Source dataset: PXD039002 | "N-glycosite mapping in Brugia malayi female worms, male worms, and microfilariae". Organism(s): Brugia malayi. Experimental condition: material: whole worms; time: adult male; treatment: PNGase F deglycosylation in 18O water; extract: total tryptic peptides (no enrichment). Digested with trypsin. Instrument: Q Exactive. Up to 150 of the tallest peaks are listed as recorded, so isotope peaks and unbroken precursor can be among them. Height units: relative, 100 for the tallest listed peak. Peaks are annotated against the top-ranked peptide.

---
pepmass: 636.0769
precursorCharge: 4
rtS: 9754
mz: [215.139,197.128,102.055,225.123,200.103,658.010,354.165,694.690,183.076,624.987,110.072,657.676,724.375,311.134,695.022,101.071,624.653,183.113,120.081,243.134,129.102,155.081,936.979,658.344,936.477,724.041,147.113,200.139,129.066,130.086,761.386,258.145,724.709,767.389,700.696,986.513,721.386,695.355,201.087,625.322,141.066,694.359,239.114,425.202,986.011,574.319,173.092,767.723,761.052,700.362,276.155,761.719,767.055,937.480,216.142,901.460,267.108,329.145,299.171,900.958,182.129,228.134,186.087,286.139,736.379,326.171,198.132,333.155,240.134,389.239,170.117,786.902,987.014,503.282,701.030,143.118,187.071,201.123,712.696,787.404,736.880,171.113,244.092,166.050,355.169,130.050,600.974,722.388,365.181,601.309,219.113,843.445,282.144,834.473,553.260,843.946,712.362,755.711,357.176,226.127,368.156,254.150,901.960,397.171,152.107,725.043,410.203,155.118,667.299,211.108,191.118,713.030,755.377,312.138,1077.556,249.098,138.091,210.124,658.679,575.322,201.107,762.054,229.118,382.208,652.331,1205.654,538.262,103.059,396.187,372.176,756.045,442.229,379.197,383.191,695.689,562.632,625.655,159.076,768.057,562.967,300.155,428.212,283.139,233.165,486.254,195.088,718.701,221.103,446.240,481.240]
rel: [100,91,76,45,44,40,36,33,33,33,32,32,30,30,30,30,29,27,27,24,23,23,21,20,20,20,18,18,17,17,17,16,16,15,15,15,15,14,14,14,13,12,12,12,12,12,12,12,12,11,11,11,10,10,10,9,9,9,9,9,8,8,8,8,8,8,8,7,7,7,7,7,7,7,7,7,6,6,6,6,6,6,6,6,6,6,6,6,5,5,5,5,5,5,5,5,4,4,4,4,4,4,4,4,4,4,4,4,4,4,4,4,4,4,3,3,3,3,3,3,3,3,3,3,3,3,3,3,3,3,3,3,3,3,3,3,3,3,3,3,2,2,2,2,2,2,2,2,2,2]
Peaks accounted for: 101.071 is imm. Q, 102.055 is a1, 103.059 is a1 M+1, 110.072 is imm. H, 120.081 is imm. F, 129.102 is y1-H2O, 130.086 is y1-NH3, 143.118 is internal VA-CO, 147.113 is y1, 159.076 is internal AD-CO, 171.113 is internal VA, 173.092 is internal EA-CO, 183.076 is internal EA-H2O, 186.087 is internal AN, 187.071 is internal AD, 191.118 is internal FA-CO, 200.103 is internal AQ, 200.139 is internal QV-CO, 201.087 is internal EA, 201.107 is internal AQ M+1, 201.123 is internal DL-CO, 215.139 is a2, 216.142 is a2 M+1, 219.113 is internal FA, 221.103 is internal TH-H2O, 225.123 is b2-H2O, 226.127 is b2-H2O M+1, 228.134 is internal QV, 229.118 is internal DL, 239.114 is internal TH, 243.134 is b2, 244.092 is internal DQ, 249.098 is internal HE-H2O, 258.145 is y2-H2O, 267.108 is internal HE, 276.155 is y2, 286.139 is internal VAD, 299.171 is internal AQV, 300.155 is internal ADL, 311.134 is internal EAQ-H2O, 312.138 is internal EAQ-H2O M+1, 329.145 is internal EAQ, 333.155 is internal FAN, 354.165 is b3-H2O, 355.169 is b3-H2O M+1, 357.176 is internal DQL, 368.156 is internal THE, 372.176 is b3, 389.239 is y3, 425.202 is b4-H2O, 428.212 is internal EAQV, 442.229 is internal LEAQ, 446.240 is internal LFAN, 481.240 is internal LTHE, 486.254 is y4-NH3, 503.282 is y4, 553.260 is b5-H2O, 562.632 is y14+++, 562.967 is y14+++ M+1, 574.319 is y5, 575.322 is y5 M+1, 600.974 is y15+++, 601.309 is y15+++ M+1, 624.653 is y16+++, 624.987 is y16+++ M+1, 625.322 is y16+++ M+2, 625.655 is y16+++ M+3, 652.331 is b6-H2O, 657.676 is y17+++, 658.010 is y17+++ M+1, 658.344 is y17+++ M+2, 658.679 is y17+++ M+3, 700.362 is y18+++, 700.696 is y18+++ M+1, 701.030 is y18+++ M+2, 721.386 is y6, 722.388 is y6 M+1, 724.041 is y19+++, 724.375 is y19+++ M+1, 724.709 is y19+++ M+2, 725.043 is y19+++ M+3, 736.379 is y12++, 736.880 is y12++ M+1, 767.055 is y20+++, 767.389 is y20+++ M+1, 767.723 is y20+++ M+2, 768.057 is y20+++ M+3, 786.902 is y13++, 787.404 is y13++ M+1, 834.473 is y7, 843.445 is y14++, 843.946 is y14++ M+1, 900.958 is y15++, 901.460 is y15++ M+1, 901.960 is y15++ M+2, 936.477 is y16++, 936.979 is y16++ M+1, 937.480 is y16++ M+2, 986.011 is y17++, 986.513 is y17++ M+1, 987.014 is y17++ M+2, 1077.556 is y9, 1205.654 is y10
Candidates, best first:
- ELEAQVADLTHEKDQLFANLEK | 0.99
Formula: C111H177N29O39 | Calculated mass: 2540.2758 Da | Mass error: +1.0 ppm | Share of listed intensity explained: 75% | Protein's organism: Brugia malayi | Neutral mass: 2540.278 Da | Order not shown by the fragments: E1-L2, H11-E12, D14-Q15